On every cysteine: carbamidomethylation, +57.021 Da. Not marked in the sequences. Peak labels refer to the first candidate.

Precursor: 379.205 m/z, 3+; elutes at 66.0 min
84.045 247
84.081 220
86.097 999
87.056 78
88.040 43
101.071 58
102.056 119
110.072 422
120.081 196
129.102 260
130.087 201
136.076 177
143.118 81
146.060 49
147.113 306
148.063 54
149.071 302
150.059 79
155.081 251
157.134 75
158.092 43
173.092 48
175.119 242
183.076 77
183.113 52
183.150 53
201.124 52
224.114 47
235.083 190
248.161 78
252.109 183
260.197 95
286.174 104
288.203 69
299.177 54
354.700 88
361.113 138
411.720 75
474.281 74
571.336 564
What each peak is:
84.05 imm. E-H2O
86.10 imm. L/I
87.06 imm. N
102.06 a1
110.07 imm. H
158.09 y1-NH3
173.09 a2
175.12 y1
183.08 b2-H2O
224.11 int. NH-CO
252.11 int. NH
286.17 y4(2+)
288.20 y2
354.70 y5(2+)
411.72 y6(2+)
474.28 y3
571.34 y4
First choice: EALNHPWIR
Chance of being right: 99%
PTMs: none | Chemical formula: C52H78N16O13 | Calculated mass: 1134.5934 Da | Matched intensity: 53% | Bonds covered: 6 of 8 | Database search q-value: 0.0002 | Source protein: Cyclin-dependent kinase 12 (cdk-12, P46551) | Protein positions: 598-606 | Measured neutral mass: 1134.593 Da

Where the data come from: Species listed for the study: Caenorhabditis elegans and Homo sapiens. Enzymatic digestion was performed using trypsin. Precursors were fragmented using HCD; instrument: Q Exactive HF.